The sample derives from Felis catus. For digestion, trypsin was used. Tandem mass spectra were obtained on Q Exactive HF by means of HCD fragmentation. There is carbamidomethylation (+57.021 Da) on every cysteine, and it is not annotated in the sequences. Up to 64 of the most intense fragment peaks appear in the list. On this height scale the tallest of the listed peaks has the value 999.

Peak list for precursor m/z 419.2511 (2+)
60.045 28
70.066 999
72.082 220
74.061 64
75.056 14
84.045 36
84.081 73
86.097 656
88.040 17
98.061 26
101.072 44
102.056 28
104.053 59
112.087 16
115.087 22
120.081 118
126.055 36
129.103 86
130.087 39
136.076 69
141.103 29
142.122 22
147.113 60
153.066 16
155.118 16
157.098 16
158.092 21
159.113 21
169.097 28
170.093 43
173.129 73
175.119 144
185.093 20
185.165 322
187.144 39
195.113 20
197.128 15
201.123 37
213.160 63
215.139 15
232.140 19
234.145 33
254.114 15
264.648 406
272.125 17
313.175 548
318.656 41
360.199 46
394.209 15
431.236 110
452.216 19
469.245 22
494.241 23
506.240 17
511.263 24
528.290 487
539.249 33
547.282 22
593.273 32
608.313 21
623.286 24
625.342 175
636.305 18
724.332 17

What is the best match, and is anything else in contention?
LVPPAQGR
Confidence: 99%
Close rivals: none

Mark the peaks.
mz,ion
70.066,imm(P)
86.097,imm(L/I)
313.175,y6++
528.290,y5
264.648,y5++
185.165,a2
72.082,imm(V)
625.342,y6
175.119,y1
431.236,y4
213.160,b2
360.199,y3
101.072,imm(Q)
84.045,imm(Q-NH3)
141.103,int. PA-CO
169.097,int. PA
511.263,y5-NH3
608.313,y6-NH3
158.092,y1-NH3
195.113,int. PP
232.140,y2
112.087,imm(R-NH3)
394.209,int. PPAQ
197.128,int. VP

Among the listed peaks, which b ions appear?
b2.

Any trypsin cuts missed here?
Count: 0.

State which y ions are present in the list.
y1, y2, y3, y4, y5 and y6.

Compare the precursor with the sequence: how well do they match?
m/z (calc) = 419.2507; error = +1.0 ppm.